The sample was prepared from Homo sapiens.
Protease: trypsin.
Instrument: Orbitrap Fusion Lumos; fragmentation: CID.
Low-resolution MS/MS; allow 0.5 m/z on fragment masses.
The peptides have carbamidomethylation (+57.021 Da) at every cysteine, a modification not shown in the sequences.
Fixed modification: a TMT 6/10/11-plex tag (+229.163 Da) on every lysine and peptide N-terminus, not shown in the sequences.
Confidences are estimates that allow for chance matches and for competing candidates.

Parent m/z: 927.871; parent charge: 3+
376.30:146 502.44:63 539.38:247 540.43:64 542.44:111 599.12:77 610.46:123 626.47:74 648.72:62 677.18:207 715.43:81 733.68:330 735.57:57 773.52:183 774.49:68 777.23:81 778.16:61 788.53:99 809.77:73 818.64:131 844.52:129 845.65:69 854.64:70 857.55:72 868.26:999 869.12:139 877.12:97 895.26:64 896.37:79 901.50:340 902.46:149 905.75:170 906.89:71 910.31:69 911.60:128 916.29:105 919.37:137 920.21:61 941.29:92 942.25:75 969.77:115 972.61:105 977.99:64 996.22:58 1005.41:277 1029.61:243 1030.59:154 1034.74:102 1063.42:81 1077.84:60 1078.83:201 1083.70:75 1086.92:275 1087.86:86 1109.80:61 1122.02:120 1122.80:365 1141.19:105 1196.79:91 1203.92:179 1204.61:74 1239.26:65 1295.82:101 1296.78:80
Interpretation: IDNSVLVLIVGLSTVGAGAYAYK
ID confidence: fairly high
Modified residues: only the fixed ones; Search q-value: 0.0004; Organism: Homo sapiens; Neutral mass: 2780.591 Da; Order not fixed by the main ion series: I1-L8, T14-V15
Peak labels:
376.30,y(1)+
539.38,y(2)+
540.43,y(2)+ M+1
610.46,y(3)+
677.18,b(11)++
715.43,y(12)++
733.68,b(12)++
773.52,y(4)+
774.49,y(4)+ M+1
777.23,b(13)++
818.64,b(14)-H2O++
844.52,y(5)+
845.65,y(5)+ M+1
868.26,b(15)-H2O++
877.12,b(15)++
901.50,y(6)+
902.46,y(6)+ M+1
905.75,b(16)++
941.29,b(17)++
969.77,b(18)++
972.61,y(7)+
996.22,b(19)-H2O++
1005.41,b(19)++
1029.61,y(8)+
1030.59,y(8)+ M+1
1077.84,b(20)-H2O++
1083.70,b(8)+
1086.92,b(20)++
1196.79,b(9)+
1203.92,b(22)++
1295.82,b(10)+
1296.78,b(10)+ M+1